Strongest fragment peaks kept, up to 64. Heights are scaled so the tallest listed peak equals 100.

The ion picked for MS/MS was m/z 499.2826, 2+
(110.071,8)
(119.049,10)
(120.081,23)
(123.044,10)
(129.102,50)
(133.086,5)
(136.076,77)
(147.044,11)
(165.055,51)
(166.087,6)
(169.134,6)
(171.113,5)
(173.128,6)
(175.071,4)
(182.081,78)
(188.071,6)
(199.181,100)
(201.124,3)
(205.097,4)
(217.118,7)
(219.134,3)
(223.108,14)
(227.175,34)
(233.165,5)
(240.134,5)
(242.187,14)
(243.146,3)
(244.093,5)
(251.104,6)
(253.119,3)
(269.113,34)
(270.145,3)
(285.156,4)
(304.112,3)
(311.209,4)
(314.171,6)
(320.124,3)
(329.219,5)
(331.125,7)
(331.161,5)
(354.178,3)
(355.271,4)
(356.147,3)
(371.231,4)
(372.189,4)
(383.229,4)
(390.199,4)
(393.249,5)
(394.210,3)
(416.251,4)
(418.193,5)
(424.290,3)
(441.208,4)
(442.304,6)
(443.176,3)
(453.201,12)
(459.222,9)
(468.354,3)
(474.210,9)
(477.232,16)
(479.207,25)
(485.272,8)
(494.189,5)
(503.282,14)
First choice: ILLKSSSSY
Match confidence: 99%
Mods: none | Matched intensity: 48% | Backbone bonds with an ion: 6 of 8 | Taxon: Homo sapiens | Residues whose order the peaks leave open: L3-K4
Fragment assignments:
y1 +Y 182.081
y2 +S 269.113
y3 +S 356.147
y4 +S 443.176
b2 +IL 227.175
b4 +LK 468.354
y2-H2O 251.104
a2 199.181
internal-SS 175.071
internal-LK 242.187
internal-LKS-H2O 311.209
internal-LKS 329.219
internal-LLK 355.271
internal-KSSS 390.199
internal-LKSS 416.251
internal-LLKS 442.304
imm. Y 136.076

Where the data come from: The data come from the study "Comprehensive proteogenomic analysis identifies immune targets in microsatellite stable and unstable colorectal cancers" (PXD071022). Origin (species): Homo sapiens. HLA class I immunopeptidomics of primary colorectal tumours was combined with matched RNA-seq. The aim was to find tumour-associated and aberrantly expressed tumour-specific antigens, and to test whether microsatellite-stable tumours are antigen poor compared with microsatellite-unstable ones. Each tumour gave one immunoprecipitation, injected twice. Sample conditions: material: primary tumor tissue (colon); clinical group: colorectal adenocarcinoma; extract: HLA class I peptides (W6/32 immunoprecipitation). The peptides were measured without protease digestion. Note that the instrument was Orbitrap Ascend.